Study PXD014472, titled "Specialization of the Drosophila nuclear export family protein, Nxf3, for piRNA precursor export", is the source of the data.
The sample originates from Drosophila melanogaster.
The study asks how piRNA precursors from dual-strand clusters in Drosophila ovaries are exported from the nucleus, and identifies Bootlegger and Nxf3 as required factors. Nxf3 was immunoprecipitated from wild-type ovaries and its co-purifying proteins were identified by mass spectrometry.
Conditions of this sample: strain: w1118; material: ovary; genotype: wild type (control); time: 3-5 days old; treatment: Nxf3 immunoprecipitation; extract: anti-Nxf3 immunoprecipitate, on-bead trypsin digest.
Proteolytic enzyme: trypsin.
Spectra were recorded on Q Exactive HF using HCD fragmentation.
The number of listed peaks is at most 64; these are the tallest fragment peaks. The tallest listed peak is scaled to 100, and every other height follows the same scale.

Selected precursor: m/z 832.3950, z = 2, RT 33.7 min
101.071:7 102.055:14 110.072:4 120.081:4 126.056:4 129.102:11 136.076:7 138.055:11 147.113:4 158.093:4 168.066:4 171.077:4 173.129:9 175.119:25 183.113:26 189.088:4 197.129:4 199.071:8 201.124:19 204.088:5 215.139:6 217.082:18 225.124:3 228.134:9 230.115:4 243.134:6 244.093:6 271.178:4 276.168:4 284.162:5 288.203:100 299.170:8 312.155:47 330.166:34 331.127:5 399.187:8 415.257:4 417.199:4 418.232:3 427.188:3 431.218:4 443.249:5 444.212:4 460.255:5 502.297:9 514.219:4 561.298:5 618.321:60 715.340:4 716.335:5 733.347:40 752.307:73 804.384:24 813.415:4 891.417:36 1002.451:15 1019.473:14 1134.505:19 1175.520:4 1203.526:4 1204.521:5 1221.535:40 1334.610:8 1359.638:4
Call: ISELSDQSAN[Deamidated]GTGDLR - confident, 99%
Calculated monoisotopic mass: 1662.7697 Da | Intensity explained: 75% | Backbone bonds with an ion: 13 of 15 | Species: Drosophila melanogaster | Measured neutral mass: 1662.775 Da | Stretches of unproven order: I1-S2, G13-D14
Peak labels:
* 101.07 = imm. Q
* 102.06 = imm. E
* 158.09 = y1-17
* 173.13 = a2
* 175.12 = y1
* 183.11 = b2-18
* 189.09 = int(SE-28)
* 199.07 = int(SE-18)
* 201.12 = b2
* 215.14 = int(EL-28)
* 217.08 = int(SE)
* 225.12 = int(EL-18)
* 243.13 = int(EL)
* 244.09 = int(DQ)
* 271.18 = y2-17
* 288.20 = y2
* 312.16 = b3-18
* 330.17 = b3
* 331.13 = int(SDQ)
* 415.26 = a4
* 417.20 = int(SELS)
* 443.25 = b4
* 444.21 = int(LSDQ)
* 460.26 = y4
* 561.30 = y5
* 618.32 = y6
* 715.34 = y7-18
* 733.35 = y7
* 804.38 = y8
* 891.42 = y9
* 1002.45 = y10-17
* 1019.47 = y10
* 1134.51 = y11
* 1203.53 = y12-18
* 1204.52 = y12-18 isotope
* 1221.54 = y12
* 1334.61 = y13